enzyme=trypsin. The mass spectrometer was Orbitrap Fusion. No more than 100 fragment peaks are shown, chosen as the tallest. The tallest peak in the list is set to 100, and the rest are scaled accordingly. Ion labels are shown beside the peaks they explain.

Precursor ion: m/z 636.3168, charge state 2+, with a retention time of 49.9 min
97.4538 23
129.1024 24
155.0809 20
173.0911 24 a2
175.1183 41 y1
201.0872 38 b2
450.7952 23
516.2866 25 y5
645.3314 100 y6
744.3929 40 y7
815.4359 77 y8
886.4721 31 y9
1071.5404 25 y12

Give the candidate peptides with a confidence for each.
AEGGAAAVEAAAQR [probable, 90%]

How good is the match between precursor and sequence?
The computed m/z is 636.3206; the error is therefore -5.9 ppm.

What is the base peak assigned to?
The ion at m/z 645.3314 is y6, corresponding to the last 6 residues (EAAAQR), charge 1+.

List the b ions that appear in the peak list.
b2.